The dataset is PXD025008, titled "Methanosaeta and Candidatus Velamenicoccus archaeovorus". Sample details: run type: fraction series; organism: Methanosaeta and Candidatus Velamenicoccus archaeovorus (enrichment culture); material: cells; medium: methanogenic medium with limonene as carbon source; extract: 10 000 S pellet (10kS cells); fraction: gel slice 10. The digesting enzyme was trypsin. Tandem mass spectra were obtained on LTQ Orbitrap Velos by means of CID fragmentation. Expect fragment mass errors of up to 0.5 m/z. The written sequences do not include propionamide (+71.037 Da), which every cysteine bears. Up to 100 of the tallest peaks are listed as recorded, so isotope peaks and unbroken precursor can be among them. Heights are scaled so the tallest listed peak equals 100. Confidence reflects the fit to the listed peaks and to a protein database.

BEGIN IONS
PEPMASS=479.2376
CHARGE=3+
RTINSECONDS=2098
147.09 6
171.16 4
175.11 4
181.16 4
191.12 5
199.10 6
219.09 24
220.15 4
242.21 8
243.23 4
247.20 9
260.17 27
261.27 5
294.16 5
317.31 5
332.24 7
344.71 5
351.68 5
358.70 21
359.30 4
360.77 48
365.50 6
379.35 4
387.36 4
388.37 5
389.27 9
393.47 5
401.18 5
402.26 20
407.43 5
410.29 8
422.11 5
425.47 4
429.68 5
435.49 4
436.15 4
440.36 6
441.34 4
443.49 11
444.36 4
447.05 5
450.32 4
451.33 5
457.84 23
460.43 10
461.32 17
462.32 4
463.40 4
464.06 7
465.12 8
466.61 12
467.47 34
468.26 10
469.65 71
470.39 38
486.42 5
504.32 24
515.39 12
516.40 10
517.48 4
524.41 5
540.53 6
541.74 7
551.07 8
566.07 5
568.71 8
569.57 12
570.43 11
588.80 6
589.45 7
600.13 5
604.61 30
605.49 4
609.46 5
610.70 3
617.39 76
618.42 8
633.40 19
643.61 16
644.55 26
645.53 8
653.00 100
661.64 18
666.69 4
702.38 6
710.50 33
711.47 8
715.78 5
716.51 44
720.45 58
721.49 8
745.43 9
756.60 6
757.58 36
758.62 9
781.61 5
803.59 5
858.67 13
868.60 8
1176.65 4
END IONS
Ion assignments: 260.17 = y2 | 389.27 = y3 | 504.32 = y4 | 633.40 = y5 | 720.45 = y6 | 360.77 = y6^2 | 410.29 = y7^2 | 617.39 = b5 | 716.51 = b6 | 358.70 = b6^2 | 803.59 = b7 | 402.26 = b7^2 | 524.41 = b9^2 | 1176.65 = b10 | 588.80 = b10^2 | 653.00 = b11^2 | 457.84 = b8-18^2 | 515.39 = b9-18^2 | 618.42 = b5 13C | 721.49 = y6 13C
Rank 1: KDIEMVSEDEKI
Estimated confidence: secure, 99%
Elemental formula: C60H102N14O24S
Explained intensity: 41%
Bond coverage: 7 of 11
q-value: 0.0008
Order taken from the database: K1-M5